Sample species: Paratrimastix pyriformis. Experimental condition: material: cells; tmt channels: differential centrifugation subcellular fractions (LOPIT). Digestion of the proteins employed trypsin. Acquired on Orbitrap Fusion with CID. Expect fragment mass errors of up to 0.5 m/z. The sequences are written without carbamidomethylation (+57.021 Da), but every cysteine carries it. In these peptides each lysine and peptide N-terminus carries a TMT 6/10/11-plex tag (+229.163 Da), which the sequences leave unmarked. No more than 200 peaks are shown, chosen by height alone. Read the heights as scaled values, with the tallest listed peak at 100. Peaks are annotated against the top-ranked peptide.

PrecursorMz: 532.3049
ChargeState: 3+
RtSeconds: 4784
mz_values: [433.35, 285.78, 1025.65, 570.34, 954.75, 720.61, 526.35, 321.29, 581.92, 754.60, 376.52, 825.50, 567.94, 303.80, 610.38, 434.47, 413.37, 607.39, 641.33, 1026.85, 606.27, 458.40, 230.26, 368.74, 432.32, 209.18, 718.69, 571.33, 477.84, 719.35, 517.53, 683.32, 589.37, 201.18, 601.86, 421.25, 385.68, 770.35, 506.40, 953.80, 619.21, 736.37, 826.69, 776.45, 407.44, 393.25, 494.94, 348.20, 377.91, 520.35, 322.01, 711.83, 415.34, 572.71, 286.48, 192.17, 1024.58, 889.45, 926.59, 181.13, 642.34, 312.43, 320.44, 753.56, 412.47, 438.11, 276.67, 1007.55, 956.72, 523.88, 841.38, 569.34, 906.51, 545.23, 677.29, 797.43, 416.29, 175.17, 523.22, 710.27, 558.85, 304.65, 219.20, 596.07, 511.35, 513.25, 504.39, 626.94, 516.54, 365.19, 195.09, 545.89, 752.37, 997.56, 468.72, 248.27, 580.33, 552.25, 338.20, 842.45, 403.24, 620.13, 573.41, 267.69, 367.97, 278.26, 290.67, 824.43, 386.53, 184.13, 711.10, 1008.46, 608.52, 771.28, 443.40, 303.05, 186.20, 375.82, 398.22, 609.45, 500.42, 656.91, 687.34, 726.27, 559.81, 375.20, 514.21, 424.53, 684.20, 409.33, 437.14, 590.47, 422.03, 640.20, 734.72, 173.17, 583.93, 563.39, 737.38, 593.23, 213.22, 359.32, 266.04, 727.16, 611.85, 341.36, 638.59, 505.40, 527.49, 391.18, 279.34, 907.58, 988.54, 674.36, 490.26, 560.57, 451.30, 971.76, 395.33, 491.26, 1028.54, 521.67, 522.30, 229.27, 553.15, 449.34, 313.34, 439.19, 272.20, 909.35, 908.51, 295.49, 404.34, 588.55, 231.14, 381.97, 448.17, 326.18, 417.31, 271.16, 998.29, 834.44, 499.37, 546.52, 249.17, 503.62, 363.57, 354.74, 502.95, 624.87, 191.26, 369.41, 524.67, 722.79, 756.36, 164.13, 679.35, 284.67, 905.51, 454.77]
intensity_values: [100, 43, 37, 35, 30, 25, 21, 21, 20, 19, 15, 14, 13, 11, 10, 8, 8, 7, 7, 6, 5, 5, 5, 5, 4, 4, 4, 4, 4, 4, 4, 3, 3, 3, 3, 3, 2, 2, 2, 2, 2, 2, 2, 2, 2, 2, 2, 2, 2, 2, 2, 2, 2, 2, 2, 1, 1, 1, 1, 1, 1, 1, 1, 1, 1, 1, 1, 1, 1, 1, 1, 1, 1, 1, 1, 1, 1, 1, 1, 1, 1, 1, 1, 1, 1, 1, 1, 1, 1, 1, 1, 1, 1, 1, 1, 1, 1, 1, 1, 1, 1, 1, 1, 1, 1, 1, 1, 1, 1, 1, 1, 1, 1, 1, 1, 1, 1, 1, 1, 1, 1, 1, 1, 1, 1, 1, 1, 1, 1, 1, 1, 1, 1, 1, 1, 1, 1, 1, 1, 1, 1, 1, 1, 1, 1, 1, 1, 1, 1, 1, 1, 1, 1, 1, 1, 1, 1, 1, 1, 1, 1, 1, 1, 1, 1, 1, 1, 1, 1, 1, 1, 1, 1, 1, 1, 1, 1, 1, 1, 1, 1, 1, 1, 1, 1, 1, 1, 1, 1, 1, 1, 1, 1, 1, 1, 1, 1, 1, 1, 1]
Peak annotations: 376.52 -> y1, 433.35 -> y2, 570.34 -> y3, 285.78 -> y3^2, 641.33 -> y4, 321.29 -> y4^2, 770.35 -> y5, 385.68 -> y5^2, 421.25 -> y6^2, 506.40 -> b2, 607.39 -> b3, 754.60 -> b4, 825.50 -> b5, 413.37 -> b5^2, 954.75 -> b6, 477.84 -> b6^2, 1025.65 -> b7, 581.92 -> b8^2, 610.38 -> b9^2, 589.37 -> b3-H2O, 526.35 -> precursor-H2O^3, 434.47 -> y2 13C, 571.33 -> y3 13C, 590.47 -> b3-H2O 13C, 608.52 -> b3 13C, 642.34 -> y4 13C, 771.28 -> y5 13C, 826.69 -> b5 13C, 1026.85 -> b7 13C
Likeliest peptide: YLTFAEAHGK [confident, 99%]
Modified residues: only the fixed ones; Formula: C69[13C]8H117N15[15N]2O19; Error: +0.5 ppm; Bonds covered: 8 of 9; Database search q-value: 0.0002; From protein: Narbonolide/10-deoxymethynolide synthase PikA1 (PAPYR_8948, A0ABQ8U9J5); Protein positions: 1462-1471; Protein's organism: Paratrimastix pyriformis; Precursor neutral mass: 1593.893 Da; Order taken from the database: Y1-L2